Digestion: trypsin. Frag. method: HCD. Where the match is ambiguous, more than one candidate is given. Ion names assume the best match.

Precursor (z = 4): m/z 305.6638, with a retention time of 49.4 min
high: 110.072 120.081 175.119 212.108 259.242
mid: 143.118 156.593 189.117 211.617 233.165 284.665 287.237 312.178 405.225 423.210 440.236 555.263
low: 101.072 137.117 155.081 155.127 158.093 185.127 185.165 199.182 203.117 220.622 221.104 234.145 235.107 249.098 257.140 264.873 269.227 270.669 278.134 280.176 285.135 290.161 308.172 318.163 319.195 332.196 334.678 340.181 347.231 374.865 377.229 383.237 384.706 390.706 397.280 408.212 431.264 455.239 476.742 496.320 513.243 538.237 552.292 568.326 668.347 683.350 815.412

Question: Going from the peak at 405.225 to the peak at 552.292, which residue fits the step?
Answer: Gap of 147.067 observed, consistent with residue mass 147.068 for phenylalanine (F).

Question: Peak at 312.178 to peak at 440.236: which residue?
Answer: The gap is 128.058, which matches glutamine (Q), residue mass 128.059.

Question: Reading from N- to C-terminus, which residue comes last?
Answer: R (arginine).

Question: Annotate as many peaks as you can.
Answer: 175.119 = y(1); 312.178 = y(2); 156.593 = y(2)++; 440.236 = y(3); 220.622 = y(3)++; 555.263 = y(4); 278.134 = y(4)++; 668.347 = y(5); 334.678 = y(5)++; 815.412 = y(6); 408.212 = y(6)++; 476.742 = y(7)++; 318.163 = y(7)+++; 374.865 = y(9)+++; 155.081 = b(2); 405.225 = b(4); 203.117 = b(4)++; 552.292 = b(5); 390.706 = b(7)++; 158.093 = y(1)-NH3; 423.210 = y(3)-NH3; 212.108 = y(3)-NH3++; 538.237 = y(4)-NH3; 377.229 = a(4); 257.140 = internal HF-CO; 285.135 = internal HF; 308.172 = internal GLH; 455.239 = internal GLHF; 513.243 = internal HFID; 101.072 = Q immonium; 110.072 = H immonium; 120.081 = F immonium

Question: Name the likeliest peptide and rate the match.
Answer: PGLHFIDQHR (prob. 0.99)

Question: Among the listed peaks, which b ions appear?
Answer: b2, b4, b5 and b7.

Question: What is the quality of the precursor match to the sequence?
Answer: Taking 305.6637 as the calculated m/z, the error equals +0.2 ppm.

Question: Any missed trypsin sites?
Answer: Missed cleavages: none.